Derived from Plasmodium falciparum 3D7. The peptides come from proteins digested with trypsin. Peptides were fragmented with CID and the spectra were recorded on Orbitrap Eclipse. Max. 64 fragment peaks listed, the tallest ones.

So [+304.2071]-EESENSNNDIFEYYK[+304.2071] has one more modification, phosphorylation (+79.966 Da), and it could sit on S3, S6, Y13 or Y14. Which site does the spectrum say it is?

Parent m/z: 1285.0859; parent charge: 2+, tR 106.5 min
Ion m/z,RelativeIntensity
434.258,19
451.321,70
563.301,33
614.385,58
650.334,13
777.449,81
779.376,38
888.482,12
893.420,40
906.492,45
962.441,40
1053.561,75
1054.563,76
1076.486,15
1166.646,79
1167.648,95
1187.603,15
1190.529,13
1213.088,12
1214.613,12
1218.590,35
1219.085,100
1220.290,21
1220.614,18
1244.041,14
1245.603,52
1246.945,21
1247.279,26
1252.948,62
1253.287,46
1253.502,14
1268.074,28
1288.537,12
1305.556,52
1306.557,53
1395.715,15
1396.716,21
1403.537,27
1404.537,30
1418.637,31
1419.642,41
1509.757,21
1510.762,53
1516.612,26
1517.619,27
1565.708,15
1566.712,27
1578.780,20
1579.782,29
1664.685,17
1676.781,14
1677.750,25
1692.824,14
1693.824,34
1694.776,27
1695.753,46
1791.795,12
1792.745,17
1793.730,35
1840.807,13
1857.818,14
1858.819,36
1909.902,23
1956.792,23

The peptide is [+304.2071]-EESENS[+79.9663]NNDIFEYYK[+304.2071]; the site is S6. Take b(3) at 650.334, b(4) at 779.376 and b(5) at 893.420: this evidence fits S6 and not S3. Take y(3) at 777.449, y(5) at 1053.561 and y(6) at 1166.646: this evidence fits S6 and not Y13. Modification at S6 explains y(3) at 777.449, y(5) at 1053.561 and y(6) at 1166.646; modification at Y14 does not.

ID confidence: firm
Marked peaks: y(1) at 451.321, y(2) at 614.385, y(3) at 777.449, y(4) at 906.492, y(5) at 1053.561, y(6) at 1166.646, y(8) at 1395.715, y(9) at 1509.757, b(1) at 434.258, b(2) at 563.301, b(3) at 650.334, b(4) at 779.376, b(5) at 893.420, b(9) at 1403.537, b(10) at 1516.612, y(4)-H2O at 888.482, y(10)-H3PO4 at 1578.780, y(11)-H3PO4 at 1692.824, b(6)-H3PO4 at 962.441, b(7)-H3PO4 at 1076.486, b(8)-H3PO4 at 1190.529, b(9)-H3PO4 at 1305.556, b(10)-H3PO4 at 1418.637, b(11)-H3PO4 at 1565.708, b(13)-H3PO4 at 1857.818, y(5)+i at 1054.563, y(6)+i at 1167.648, b(9)-H3PO4+i at 1306.557, y(8)+i at 1396.716, b(9)+i at 1404.537, b(10)-H3PO4+i at 1419.642, b(10)+i at 1517.619, b(11)-H3PO4+i at 1566.712, y(10)-H3PO4+i at 1579.782